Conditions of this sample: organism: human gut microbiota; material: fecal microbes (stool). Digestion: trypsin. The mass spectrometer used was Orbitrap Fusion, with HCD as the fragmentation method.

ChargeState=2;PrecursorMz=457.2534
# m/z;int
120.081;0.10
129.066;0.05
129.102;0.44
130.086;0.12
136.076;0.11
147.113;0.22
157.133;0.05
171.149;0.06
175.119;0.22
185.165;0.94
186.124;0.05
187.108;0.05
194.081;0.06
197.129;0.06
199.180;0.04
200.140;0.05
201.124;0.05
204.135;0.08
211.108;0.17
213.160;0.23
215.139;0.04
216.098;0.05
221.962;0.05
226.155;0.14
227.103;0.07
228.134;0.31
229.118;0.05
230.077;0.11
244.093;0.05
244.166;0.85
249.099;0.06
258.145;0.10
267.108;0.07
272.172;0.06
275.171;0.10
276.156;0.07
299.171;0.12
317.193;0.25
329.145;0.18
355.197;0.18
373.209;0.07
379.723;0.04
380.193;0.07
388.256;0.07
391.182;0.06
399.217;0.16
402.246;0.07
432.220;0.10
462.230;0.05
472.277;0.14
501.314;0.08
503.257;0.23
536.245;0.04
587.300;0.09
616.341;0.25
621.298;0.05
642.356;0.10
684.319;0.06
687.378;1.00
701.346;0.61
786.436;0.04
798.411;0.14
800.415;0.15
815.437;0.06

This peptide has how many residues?
8 residues in total.

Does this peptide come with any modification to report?
No, none to report.

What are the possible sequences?
* LVNDVEPK - confident

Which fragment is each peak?
129.102: y1-H2O | 130.086: y1-NH3 | 147.113: y1 | 185.165: a2 | 213.160: b2 | 226.155: y2-H2O | 244.166: y2 | 329.145: internal VND | 355.197: y3-H2O | 373.209: y3 | 472.277: y4 | 587.300: y5 | 684.319: y6-NH3 | 701.346: y6 | 800.415: y7